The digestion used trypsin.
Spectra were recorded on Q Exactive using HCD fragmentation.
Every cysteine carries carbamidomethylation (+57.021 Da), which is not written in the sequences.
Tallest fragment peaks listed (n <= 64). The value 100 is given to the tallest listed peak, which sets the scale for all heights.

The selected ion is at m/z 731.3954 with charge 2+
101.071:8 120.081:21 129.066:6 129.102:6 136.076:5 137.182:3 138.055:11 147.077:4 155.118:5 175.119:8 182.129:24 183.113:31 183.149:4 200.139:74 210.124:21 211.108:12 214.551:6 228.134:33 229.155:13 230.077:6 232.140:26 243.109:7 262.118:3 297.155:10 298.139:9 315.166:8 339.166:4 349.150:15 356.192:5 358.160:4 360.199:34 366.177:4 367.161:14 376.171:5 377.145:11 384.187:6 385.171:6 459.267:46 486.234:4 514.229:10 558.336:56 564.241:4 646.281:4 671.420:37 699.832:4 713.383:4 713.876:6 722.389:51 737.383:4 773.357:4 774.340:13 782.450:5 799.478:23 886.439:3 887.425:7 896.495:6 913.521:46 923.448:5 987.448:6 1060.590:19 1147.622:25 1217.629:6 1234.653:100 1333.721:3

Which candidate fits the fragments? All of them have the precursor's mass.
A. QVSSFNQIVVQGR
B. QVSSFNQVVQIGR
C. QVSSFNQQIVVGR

Option A, QVSSFNQIVVQGR.

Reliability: almost certain, 99%
Ions assigned:
ion	m/z
a1	101.071
imm(F)	120.081
y1	175.119
a2	200.139
b2-H2O	210.124
b2-NH3	211.108
b2	228.134
y2	232.140
int NQ	243.109
int FN	262.118
b3-H2O	297.155
b3-NH3	298.139
b3	315.166
int SFN	349.150
int NQI	356.192
y3	360.199
b4-H2O	384.187
b4-NH3	385.171
y4	459.267
y5	558.336
b6-NH3	646.281
y6	671.420
precursor-H2O++	722.389
b7-H2O	773.357
b7-NH3	774.340
y7-NH3	782.450
y7	799.478
b8-H2O	886.439
b8-NH3	887.425
y8-NH3	896.495
y8	913.521
y9	1060.590
y10	1147.622
y11-NH3	1217.629
y11	1234.653
y12	1333.721